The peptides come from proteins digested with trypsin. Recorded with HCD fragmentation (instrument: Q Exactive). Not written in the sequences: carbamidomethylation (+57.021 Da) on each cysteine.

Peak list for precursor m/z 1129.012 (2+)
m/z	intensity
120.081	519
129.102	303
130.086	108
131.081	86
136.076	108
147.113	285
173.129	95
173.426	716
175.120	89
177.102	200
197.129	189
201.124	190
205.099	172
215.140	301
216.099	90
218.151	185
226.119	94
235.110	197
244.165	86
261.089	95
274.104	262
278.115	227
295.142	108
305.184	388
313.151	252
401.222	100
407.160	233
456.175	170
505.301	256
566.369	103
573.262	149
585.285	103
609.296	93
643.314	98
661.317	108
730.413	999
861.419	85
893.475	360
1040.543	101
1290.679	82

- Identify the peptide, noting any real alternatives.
  SADFDGDCVHLFYPQSLSAK
Conf.: 90%

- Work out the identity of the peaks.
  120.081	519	F immonium
129.102	303	y1-18
130.086	108	y1-17
131.081	86	a2
136.076	108	Y immonium
147.113	285	y1
173.129	95	none
173.426	716	none
175.120	89	none
177.102	200	none
197.129	189	none
201.124	190	y2-17
205.099	172	none
215.140	301	none
216.099	90	int(QS)
218.151	185	y2
226.119	94	int(PQ)
235.110	197	none
244.165	86	none
261.089	95	none
274.104	262	b3
278.115	227	none
295.142	108	int(PQS-18)
305.184	388	y3
313.151	252	int(PQS)
401.222	100	none
407.160	233	none
456.175	170	none
505.301	256	y5
566.369	103	none
573.262	149	none
585.285	103	none
609.296	93	none
643.314	98	none
661.317	108	none
730.413	999	y7
861.419	85	y15^2+
893.475	360	y8
1040.543	101	y9
1290.679	82	y11

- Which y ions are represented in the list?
  y1, y2, y3, y5, y7, y8, y9, y11 and y15.

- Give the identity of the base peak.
  The ion y7 gives the peak at m/z 730.413; it corresponds to the last 7 residues (PQSLSAK), charge 1+.

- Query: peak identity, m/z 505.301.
  The peak at m/z 505.301 is assigned to y5, which represents the last 5 residues (SLSAK), charge 1+.

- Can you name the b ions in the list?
  b3.